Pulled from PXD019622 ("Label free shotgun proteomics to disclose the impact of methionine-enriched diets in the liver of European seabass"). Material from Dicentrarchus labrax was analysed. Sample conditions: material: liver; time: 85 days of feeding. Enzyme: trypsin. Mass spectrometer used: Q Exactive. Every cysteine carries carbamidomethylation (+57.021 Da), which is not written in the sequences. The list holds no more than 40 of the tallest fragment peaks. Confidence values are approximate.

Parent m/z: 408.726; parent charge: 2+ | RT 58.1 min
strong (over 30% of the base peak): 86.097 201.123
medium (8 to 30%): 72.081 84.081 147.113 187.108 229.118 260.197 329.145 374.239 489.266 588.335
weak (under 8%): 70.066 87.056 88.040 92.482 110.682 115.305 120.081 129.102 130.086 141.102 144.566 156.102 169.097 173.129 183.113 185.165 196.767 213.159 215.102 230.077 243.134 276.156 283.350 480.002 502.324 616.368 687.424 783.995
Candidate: DLVDNLK
Confidence in the match: 99%
Mods: none | Molecular formula: C35H61N9O13 | Share of listed intensity explained: 81% | Backbone bonds with an ion: 5 of 6 | Measured neutral mass: 815.437 Da | Order not fixed by the main ion series: D1-L2
Fragment ions: [(72.08, "imm(V)"), (84.08, "imm(K-NH3)"), (86.10, "imm(L/I)"), (87.06, "imm(N)"), (88.04, "a1"), (129.10, "y1-H2O"), (130.09, "y1-NH3"), (147.11, "y1"), (185.17, "internal LV-CO"), (187.11, "internal VD-CO"), (201.12, "a2"), (213.16, "internal LV"), (215.10, "internal VD"), (229.12, "b2"), (230.08, "internal DN"), (260.20, "y2"), (329.15, "internal VDN"), (374.24, "y3"), (489.27, "y4"), (588.34, "y5")]